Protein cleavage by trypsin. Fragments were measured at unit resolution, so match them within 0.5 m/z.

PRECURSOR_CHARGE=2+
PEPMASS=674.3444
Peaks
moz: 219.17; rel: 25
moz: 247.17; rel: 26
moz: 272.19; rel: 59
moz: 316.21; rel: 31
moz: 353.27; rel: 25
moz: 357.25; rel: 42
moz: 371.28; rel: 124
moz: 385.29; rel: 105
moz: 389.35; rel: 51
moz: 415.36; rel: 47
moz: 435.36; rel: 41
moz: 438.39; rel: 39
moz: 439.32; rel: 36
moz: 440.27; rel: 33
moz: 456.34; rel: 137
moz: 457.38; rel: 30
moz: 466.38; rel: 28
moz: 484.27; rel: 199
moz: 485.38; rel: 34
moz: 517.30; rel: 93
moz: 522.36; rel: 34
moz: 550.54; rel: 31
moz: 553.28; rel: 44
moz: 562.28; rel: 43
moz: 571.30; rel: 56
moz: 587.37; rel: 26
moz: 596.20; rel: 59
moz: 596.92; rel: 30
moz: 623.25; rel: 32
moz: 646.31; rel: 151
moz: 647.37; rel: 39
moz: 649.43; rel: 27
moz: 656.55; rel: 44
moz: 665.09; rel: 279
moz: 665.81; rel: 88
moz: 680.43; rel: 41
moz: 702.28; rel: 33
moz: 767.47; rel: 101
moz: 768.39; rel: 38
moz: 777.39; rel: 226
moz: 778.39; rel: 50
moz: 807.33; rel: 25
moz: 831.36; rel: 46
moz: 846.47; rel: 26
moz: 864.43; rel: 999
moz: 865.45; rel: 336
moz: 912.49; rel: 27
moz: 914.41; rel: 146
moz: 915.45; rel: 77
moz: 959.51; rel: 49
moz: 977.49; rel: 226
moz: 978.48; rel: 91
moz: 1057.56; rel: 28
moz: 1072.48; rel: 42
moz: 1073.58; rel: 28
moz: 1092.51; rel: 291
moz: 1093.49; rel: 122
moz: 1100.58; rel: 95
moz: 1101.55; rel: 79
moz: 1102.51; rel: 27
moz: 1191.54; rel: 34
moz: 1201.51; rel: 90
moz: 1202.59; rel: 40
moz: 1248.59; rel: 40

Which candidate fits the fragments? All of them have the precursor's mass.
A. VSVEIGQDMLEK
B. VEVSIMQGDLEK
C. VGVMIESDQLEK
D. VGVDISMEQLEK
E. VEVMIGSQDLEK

Best fit: D
Matched b and y ions by option: 6 for A, 6 for B, 10 for C, 18 for D and 5 for E.

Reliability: 99%
Labelled peaks: b(4)-H2O (353.27), b(4) (371.28), a(5) (456.34), b(5)-H2O (466.38), b(5) (484.27), b(5) iso1 (485.38), y(4) (517.30), b(6)-H2O (553.28), b(6) (571.30), y(5) (646.31), y(5) iso1 (647.37), p-H2O^2 (665.09), b(7) (702.28), y(6) (777.39), y(6) iso1 (778.39), b(8) (831.36), y(7)-H2O (846.47), y(7) (864.43), y(7) iso1 (865.45), y(8) (977.49), y(8) iso1 (978.48), b(10) (1072.48), b(10) iso1 (1073.58), y(9) (1092.51), y(9) iso1 (1093.49), y(10) (1191.54), b(11) (1201.51), b(11) iso1 (1202.59), y(11) (1248.59)